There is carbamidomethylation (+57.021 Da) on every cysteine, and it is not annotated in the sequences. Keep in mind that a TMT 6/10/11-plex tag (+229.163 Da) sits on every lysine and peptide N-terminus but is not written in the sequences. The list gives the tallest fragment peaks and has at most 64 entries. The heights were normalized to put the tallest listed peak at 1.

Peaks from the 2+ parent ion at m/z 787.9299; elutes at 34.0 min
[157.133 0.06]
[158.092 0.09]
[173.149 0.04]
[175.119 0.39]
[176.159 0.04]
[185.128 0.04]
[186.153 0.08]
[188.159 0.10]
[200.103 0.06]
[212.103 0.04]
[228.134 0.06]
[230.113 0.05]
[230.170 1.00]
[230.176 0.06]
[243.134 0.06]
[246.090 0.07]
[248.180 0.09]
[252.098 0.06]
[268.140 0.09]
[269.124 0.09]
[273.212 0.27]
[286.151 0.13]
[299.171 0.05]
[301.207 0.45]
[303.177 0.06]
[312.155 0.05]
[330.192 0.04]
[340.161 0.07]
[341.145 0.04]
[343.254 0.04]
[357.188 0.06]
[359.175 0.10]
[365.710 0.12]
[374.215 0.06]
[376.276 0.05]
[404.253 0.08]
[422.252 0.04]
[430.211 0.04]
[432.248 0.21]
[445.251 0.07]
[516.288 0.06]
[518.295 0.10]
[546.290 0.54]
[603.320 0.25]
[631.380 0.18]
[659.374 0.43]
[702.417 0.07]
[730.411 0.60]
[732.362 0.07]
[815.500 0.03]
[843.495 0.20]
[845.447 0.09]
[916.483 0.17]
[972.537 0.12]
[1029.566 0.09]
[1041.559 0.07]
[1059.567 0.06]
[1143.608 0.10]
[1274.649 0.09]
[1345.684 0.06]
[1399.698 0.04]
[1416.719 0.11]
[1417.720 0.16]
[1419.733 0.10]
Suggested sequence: AMNLALESAAAQR, probability 0.99
Formula: C63[13C]4H116N19[15N]O21S
Theoretical neutral mass: 1573.8449 Da
Mass error: +0.2 ppm
Share of listed intensity explained: 81%
Source protein: Disks large-associated protein 2 (Dlgap2, P97837)
Location: 676-688
Protein's organism: Rattus norvegicus
Precursor neutral mass: 1573.845 Da
Order not fixed by the main ion series: none
Ions assigned:
[157.133 0.06] [internal LA-CO]
[158.092 0.09] [y1-NH3]
[173.149 0.04] [n/a]
[175.119 0.39] [y1]
[176.159 0.04] [n/a]
[185.128 0.04] [internal LA]
[186.153 0.08] [n/a]
[188.159 0.10] [n/a]
[200.103 0.06] [internal AQ]
[212.103 0.04] [internal SAA-H2O]
[228.134 0.06] [internal NL]
[230.113 0.05] [internal SAA]
[230.170 1.00] [intact tag]
[230.176 0.06] [n/a]
[243.134 0.06] [internal LE]
[246.090 0.07] [internal MN]
[248.180 0.09] [n/a]
[252.098 0.06] [n/a]
[268.140 0.09] [n/a]
[269.124 0.09] [n/a]
[273.212 0.27] [a1]
[286.151 0.13] [y2-NH3]
[299.171 0.05] [internal NLA]
[301.207 0.45] [b1]
[303.177 0.06] [y2]
[312.155 0.05] [n/a]
[330.192 0.04] [n/a]
[340.161 0.07] [n/a]
[341.145 0.04] [n/a]
[343.254 0.04] [n/a]
[357.188 0.06] [y3-NH3]
[359.175 0.10] [internal MNL]
[365.710 0.12] [n/a]
[374.215 0.06] [y3]
[376.276 0.05] [n/a]
[404.253 0.08] [a2]
[422.252 0.04] [n/a]
[430.211 0.04] [internal MNLA]
[432.248 0.21] [b2]
[445.251 0.07] [y4]
[516.288 0.06] [y5]
[518.295 0.10] [a3]
[546.290 0.54] [b3]
[603.320 0.25] [y6]
[631.380 0.18] [a4]
[659.374 0.43] [b4]
[702.417 0.07] [a5]
[730.411 0.60] [b5]
[732.362 0.07] [y7]
[815.500 0.03] [a6]
[843.495 0.20] [b6]
[845.447 0.09] [y8]
[916.483 0.17] [y9]
[972.537 0.12] [b7]
[1029.566 0.09] [y10]
[1041.559 0.07] [b8-H2O]
[1059.567 0.06] [b8]
[1143.608 0.10] [y11]
[1274.649 0.09] [y12]
[1345.684 0.06] [n/a]
[1399.698 0.04] [n/a]
[1416.719 0.11] [n/a]
[1417.720 0.16] [n/a]
[1419.733 0.10] [n/a]

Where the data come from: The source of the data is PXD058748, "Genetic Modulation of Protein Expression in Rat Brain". The sample was taken from Rattus norvegicus. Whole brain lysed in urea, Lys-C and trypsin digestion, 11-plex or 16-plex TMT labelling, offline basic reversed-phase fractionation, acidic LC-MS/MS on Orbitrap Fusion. Sample details: material: whole brain. Digestion: trypsin. Instrument = Orbitrap Fusion; fragmentation = HCD.